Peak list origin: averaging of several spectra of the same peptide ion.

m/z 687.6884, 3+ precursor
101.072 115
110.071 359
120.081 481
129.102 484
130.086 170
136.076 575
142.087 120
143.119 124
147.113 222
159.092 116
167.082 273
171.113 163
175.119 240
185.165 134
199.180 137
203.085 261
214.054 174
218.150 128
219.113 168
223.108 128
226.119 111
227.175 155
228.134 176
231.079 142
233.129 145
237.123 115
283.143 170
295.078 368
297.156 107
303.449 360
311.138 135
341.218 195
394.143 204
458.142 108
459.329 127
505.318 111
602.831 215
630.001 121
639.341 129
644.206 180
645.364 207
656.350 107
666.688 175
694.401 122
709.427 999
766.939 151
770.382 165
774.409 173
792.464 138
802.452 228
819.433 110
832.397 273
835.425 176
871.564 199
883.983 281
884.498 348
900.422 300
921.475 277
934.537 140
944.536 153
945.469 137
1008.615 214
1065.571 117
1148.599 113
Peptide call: M[Oxidation]M[Oxidation]YADPQALHALLDKLAK (confidence 99%)
Modified residues: oxidation on M1 and oxidation on M2
Share of listed intensity explained: 43%
Bond coverage: 9 of 17
Protein match: Uroporphyrinogen decarboxylase (hemE, P29680)
Location: 170-187
Order not shown by the fragments: P6-L9, A11-D14, K15-L16
Fragment ions:
101.072 115 imm(Q)
110.071 359 imm(H)
120.081 481 unassigned
129.102 484 y1-H2O
130.086 170 y1-NH3
136.076 575 imm(Y)
142.087 120 unassigned
143.119 124 unassigned
147.113 222 y1
159.092 116 unassigned
167.082 273 unassigned
171.113 163 unassigned
175.119 240 unassigned
185.165 134 unassigned
199.180 137 unassigned
203.085 261 unassigned
214.054 174 unassigned
218.150 128 y2
219.113 168 unassigned
223.108 128 unassigned
226.119 111 unassigned
227.175 155 unassigned
228.134 176 unassigned
231.079 142 b2-CH4SO
233.129 145 unassigned
237.123 115 unassigned
283.143 170 unassigned
295.078 368 b2
297.156 107 int(PQA)
303.449 360 unassigned
311.138 135 unassigned
341.218 195 unassigned
394.143 204 b3-CH4SO
458.142 108 b3
459.329 127 y4
505.318 111 unassigned
602.831 215 unassigned
630.001 121 unassigned
639.341 129 unassigned
644.206 180 b5
645.364 207 unassigned
656.350 107 unassigned
666.688 175 unassigned
694.401 122 unassigned
709.427 999 y13 2+
766.939 151 y14 2+
770.382 165 unassigned
774.409 173 unassigned
792.464 138 unassigned
802.452 228 y15 2+
819.433 110 unassigned
832.397 273 unassigned
835.425 176 unassigned
871.564 199 y8
883.983 281 y16 2+
884.498 348 y16 2+ 13C
900.422 300 unassigned
921.475 277 unassigned
934.537 140 unassigned
944.536 153 unassigned
945.469 137 unassigned
1008.615 214 y9
1065.571 117 unassigned
1148.599 113 unassigned

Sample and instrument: Taxon: Escherichia coli. Fragmentation mode: HCD.